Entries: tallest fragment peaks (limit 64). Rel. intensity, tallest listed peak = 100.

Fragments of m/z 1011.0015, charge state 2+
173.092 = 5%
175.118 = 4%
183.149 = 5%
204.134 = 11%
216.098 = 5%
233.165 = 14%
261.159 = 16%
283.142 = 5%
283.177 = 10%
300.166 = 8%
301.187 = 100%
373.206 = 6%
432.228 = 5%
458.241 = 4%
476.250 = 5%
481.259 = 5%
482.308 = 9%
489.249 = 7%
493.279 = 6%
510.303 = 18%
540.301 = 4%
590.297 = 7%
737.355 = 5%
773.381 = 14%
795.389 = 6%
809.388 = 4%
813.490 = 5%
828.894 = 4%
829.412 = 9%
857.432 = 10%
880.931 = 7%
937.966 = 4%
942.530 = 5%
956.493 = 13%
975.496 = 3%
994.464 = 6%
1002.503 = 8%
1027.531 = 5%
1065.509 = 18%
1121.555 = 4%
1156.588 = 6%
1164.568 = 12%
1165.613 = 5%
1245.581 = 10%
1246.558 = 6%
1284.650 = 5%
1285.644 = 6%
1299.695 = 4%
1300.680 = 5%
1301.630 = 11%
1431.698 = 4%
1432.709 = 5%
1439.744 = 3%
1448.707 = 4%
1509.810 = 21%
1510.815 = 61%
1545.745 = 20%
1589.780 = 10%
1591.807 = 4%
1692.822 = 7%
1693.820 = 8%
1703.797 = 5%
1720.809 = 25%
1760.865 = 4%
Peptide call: FLSQPFHVAEQFTGMPGK, 99%
PTMs: none | Elemental formula: C94H137N23O25S | Theoretical neutral mass: 2019.9877 Da | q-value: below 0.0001 | Protein: ATP synthase subunit beta (atpD, O67828) | Location: 414-431 | Protein's organism: Aquifex aeolicus | Measured neutral mass: 2019.988 Da | Order not shown by the fragments: F1-L2, S3-Q4
Peaks accounted for: y2 204.134, internal-SQ 216.098, a2 233.165, b2 261.159, y3-H2O 283.177, y3 301.187, y4 432.228, b4-H2O 458.241, b4 476.250, internal-PFHV 481.259, y5 489.249, y6 590.297, y7 737.355, y14^2+ 773.381, b14^2+ 795.389, y15-NH3^2+ 828.894, b7 857.432, y16^2+ 880.931, b17^2+ 937.966, b8 956.493, y9 994.464, precursor-NH3^2+ 1002.503, b9 1027.531, y10 1065.509, b10 1156.588, y11 1164.568, b11 1284.650, b11 iso1 1285.644, y12 1301.630, b12 1431.698, b12 iso1 1432.709, y13 1448.707, y14 1545.745, b14 1589.780, a15 1692.822, a15 iso1 1693.820, b15-NH3 1703.797, b15 1720.809, y16 1760.865

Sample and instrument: Species: Aquifex aeolicus. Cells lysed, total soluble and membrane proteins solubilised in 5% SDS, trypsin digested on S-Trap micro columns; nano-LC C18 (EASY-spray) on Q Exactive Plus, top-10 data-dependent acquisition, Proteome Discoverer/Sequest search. Sample details: strain: VF5; material: cells; medium: SME mineral medium with thiosulfate under H2/CO2; time: late exponential phase; extract: total protein extract (5% SDS), S-Trap digestion. Proteins were digested with trypsin. Which fragmentation method? HCD.